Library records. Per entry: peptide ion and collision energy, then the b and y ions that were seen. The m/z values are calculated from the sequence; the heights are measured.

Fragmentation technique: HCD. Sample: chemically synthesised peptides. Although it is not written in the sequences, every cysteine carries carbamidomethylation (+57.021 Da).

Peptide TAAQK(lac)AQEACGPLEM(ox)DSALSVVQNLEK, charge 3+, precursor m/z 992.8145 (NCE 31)
BEGIN PEAKS
916.510(999) <y8>
730.409(913) <y6>
173.092(719) <b2>
503.282(610) <y4>
900.442(526) <b8>
147.113(495) <y1>
572.304(347) <b5>
829.478(331) <y7>
631.341(327) <y5>
486.243(261) <b9 2+>
1029.594(257) <y9>
244.129(240) <b3>
1302.690(232) <y12>
1100.631(215) <y10>
643.341(196) <b6>
372.188(185) <b4>
316.174(182) <y5 2+>
1438.194(150) <y26 2+>
1789.773(72) <b16>
1131.510(59) <b10>
1173.551(45) <b22 2+>
1578.768(38) <y14>
1788.905(31) <y16>
1449.725(23) <y13>
771.400(17) <b7>
1188.531(15) <b11>
END PEAKS

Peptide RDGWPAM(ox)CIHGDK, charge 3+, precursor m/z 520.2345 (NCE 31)
BEGIN PEAKS
515.236(999) <b4>
147.113(568) <y1>
683.326(247) <b6>
306.648(190) <b5 2+>
258.122(170) <b4 2+>
285.156(154) <y5 2+>
319.161(144) <y3>
456.220(134) <y4>
272.135(116) <b2>
342.167(109) <b6 2+>
830.361(75) <b7>
329.157(72) <b3>
569.304(65) <y5>
228.614(61) <y4 2+>
415.684(39) <b7 2+>
729.335(5) <y6>
END PEAKS

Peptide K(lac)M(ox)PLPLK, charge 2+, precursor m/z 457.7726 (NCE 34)
BEGIN PEAKS
357.250(999) <y3>
147.113(553) <y1>
567.386(468) <y5>
348.159(284) <b2>
558.296(211) <b4>
260.197(150) <y2>
714.422(106) <y6>
284.197(82) <y5 2+>
445.212(58) <b3>
357.715(51) <y6 2+>
470.334(43) <y4>
END PEAKS

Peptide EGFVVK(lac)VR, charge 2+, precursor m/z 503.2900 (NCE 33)
BEGIN PEAKS
573.372(999) <y4>
474.303(561) <y3>
672.440(475) <y5>
187.071(121) <b2>
175.119(119) <y1>
274.187(114) <y2>
334.140(96) <b3>
819.509(91) <y6>
876.530(56) <y7>
287.190(31) <y4 2+>
336.724(12) <y5 2+>
433.208(12) <b4>
532.277(2) <b5>
410.258(2) <y6 2+>
END PEAKS

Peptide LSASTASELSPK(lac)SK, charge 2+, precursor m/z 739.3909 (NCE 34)
BEGIN PEAKS
531.314(999) <y4>
947.504(612) <y8>
618.346(491) <y5>
1018.542(369) <y9>
731.430(308) <y6>
1206.621(251) <y11>
1119.589(230) <y10>
201.123(189) <b2>
860.472(179) <y7>
1277.658(109) <y12>
234.145(106) <y2>
434.261(98) <y3>
147.113(74) <y1>
1364.690(73) <y13>
272.160(72) <b3>
359.193(43) <b4>
531.277(35) <b6>
END PEAKS